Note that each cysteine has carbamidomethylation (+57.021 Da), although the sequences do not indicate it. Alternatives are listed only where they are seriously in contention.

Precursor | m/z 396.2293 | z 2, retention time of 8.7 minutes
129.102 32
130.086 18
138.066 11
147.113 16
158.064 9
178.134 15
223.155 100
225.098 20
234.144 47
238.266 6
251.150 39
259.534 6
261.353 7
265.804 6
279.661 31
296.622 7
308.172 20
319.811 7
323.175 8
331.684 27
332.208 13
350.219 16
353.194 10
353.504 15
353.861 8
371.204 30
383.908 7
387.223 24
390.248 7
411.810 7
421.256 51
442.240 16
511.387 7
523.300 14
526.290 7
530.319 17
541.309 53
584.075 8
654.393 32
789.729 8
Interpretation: HIVAHSK, probability 99%
Modified residues: none
Calculated mass: 790.4450 Da
Share of listed intensity explained: 75%
Bond coverage: 6 of 6
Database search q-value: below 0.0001
Protein's organism: Trichoplusia ni
Order not shown by the fragments: none
Interpreted peaks: 147.113 [y1], 234.144 [y2], 371.204 [y3], 442.240 [y4], 541.309 [y5], 654.393 [y6], 251.150 [b2], 350.219 [b3], 421.256 [b4], 279.661 [b5^2], 323.175 [b6^2], 129.102 [y1-H2O], 130.086 [y1-NH3], 353.194 [y3-H2O], 523.300 [y5-H2O], 332.208 [b3-H2O], 223.155 [a2], 387.223 [precursor-H2O^2], 225.098 [internal HS], 308.172 [internal VAH]

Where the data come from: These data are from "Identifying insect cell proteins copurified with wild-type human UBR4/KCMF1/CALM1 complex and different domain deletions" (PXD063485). Organism(s): Trichoplusia ni. Enzymatic digestion was performed using trypsin. Acquisition: HCD on Orbitrap Exploris 480.